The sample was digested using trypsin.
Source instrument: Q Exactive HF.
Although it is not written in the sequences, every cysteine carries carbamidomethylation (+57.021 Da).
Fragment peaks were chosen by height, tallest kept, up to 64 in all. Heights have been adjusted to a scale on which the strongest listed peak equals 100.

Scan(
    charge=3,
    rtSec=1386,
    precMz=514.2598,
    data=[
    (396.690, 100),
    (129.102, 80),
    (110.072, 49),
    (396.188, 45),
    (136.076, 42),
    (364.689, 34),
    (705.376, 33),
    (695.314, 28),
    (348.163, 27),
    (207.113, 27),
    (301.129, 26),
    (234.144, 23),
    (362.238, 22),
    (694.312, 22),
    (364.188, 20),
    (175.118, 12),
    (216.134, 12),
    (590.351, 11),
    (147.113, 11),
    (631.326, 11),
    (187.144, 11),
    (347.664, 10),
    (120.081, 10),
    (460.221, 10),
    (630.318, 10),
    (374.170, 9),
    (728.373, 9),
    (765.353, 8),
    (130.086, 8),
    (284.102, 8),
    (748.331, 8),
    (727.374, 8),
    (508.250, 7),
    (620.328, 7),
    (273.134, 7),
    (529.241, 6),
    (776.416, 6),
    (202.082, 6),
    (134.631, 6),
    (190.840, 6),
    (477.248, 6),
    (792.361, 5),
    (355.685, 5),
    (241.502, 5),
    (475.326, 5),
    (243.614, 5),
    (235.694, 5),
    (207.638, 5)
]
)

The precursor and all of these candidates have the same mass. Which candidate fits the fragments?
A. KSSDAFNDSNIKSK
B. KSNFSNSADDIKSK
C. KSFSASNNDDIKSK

KSNFSNSADDIKSK (B). Matching b and y ions: 5 for A, 10 for B and 7 for C.

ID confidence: 99%
Peak annotations: y1 +K = 147.113, y2 +S = 234.144, y3 +K = 362.238, y4 +I = 475.326, y5 +D = 590.351, y6 +D = 705.376, y7 +A = 776.416, b2 +KS = 216.134, b4 +NF = 477.248, b7 +SNS = 765.353, y1-H2O = 129.102, y1-NH3 = 130.086, b4-NH3 = 460.221, b7-NH3 = 748.331, b7-H2O++ = 374.170, parent-H2O+++ = 508.250, immonium F = 120.081